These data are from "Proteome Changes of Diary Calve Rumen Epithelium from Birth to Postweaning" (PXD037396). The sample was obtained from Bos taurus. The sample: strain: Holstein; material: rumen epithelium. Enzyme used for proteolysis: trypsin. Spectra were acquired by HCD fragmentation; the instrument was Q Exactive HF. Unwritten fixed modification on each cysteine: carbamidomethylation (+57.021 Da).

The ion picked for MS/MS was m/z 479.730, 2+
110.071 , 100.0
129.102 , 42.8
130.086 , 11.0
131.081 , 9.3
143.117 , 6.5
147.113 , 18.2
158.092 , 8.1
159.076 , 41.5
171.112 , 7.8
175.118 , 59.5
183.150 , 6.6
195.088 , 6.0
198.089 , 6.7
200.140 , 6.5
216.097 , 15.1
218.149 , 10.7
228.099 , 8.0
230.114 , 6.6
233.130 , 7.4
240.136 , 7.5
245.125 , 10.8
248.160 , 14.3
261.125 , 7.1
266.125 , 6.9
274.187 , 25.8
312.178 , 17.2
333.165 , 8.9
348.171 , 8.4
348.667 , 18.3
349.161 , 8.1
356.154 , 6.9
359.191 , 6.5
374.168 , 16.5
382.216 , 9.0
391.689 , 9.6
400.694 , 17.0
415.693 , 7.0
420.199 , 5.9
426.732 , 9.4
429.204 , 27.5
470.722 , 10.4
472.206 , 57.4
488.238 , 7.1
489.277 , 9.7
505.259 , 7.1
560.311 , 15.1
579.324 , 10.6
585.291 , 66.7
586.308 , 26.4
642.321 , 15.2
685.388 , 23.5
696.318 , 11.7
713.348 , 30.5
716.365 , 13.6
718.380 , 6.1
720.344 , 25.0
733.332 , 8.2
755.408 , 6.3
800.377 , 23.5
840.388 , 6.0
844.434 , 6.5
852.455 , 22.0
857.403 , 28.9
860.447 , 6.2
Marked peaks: y(1) +R at 175.118; y(2) +H at 312.178; y(3) +C at 472.206; y(4) +I at 585.291; y(5) +Q at 713.348; y(6) +S at 800.377; y(6)^2 at 400.694; y(7) +G at 857.403; y(7)^2 at 429.204; b(2) +TG at 159.076; b(4) +SQ at 374.168; y(1)-NH3 at 158.092; y(5)-NH3 at 696.318; y(5)-NH3^2 at 348.667; y(6)-H2O^2 at 391.689; y(7)-H2O^2 at 420.199; b(3)-H2O at 228.099; b(4)-H2O at 356.154; a(2) at 131.081; prec-H2O^2 at 470.722; int. SQ-H2O at 198.089; int. SQ at 216.097; imm. H at 110.071
Candidate sequences:
  TGSQICHR (prob. 0.99)
Modifications: only the fixed ones; Cleavages seen: 7 of 7; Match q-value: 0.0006; Organism: Bos taurus; Cleavage: one end was not made by the enzyme; Order not shown by the fragments: none